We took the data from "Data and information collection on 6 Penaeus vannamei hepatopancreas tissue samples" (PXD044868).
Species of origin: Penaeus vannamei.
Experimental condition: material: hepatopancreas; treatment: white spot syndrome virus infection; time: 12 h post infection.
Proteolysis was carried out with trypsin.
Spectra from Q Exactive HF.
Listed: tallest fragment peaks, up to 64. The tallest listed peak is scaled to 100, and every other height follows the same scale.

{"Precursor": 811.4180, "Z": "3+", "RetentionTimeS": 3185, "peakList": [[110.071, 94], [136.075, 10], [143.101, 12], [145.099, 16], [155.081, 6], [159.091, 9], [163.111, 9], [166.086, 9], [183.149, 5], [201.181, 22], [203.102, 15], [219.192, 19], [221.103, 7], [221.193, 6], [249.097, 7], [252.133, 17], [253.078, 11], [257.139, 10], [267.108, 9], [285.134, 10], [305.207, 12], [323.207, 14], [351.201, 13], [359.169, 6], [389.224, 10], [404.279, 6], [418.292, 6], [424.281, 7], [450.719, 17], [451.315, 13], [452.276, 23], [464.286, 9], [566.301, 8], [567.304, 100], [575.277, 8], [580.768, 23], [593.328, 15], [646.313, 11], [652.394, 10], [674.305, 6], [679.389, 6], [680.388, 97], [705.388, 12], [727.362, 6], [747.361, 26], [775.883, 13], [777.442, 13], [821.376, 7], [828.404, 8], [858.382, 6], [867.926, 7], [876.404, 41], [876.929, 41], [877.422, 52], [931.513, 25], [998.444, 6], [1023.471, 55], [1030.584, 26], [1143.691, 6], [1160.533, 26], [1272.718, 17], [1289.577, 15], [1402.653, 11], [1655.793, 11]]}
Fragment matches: {"203.102": "y(2)", "575.277": "y(5)", "646.313": "y(6)", "747.361": "y(7)", "876.404": "y(8)", "1023.471": "y(9)", "1160.533": "y(10)", "580.768": "y(10)(2+)", "1289.577": "y(11)", "1402.653": "y(12)", "1655.793": "y(15)", "828.404": "y(15)(2+)", "876.929": "y(16)(2+)", "452.276": "b(1)", "567.304": "b(2)", "680.388": "b(3)", "777.442": "b(4)", "931.513": "b(6)", "1030.584": "b(7)", "1272.718": "b(9)", "705.388": "b(10)(2+)", "858.382": "y(8)-H2O", "867.926": "y(16)-H2O(2+)", "424.281": "a(1)", "652.394": "a(3)", "155.081": "internal-PG", "249.097": "internal-EH-H2O", "252.133": "internal-PPG", "257.139": "internal-HF-CO", "267.108": "internal-EH", "285.134": "internal-HF", "351.201": "internal-PPGV", "464.286": "internal-PPGVL", "593.328": "internal-PPGVLE", "110.071": "imm. H"}
Assignment: (itraq8)-FDLPPGVLEHFETATRDPS
Reliability: 99%
Chemical formula: C103[13C]7H166N27[15N]O34
Matched intensity: 71%
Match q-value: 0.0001
Termini: one end was not made by the enzyme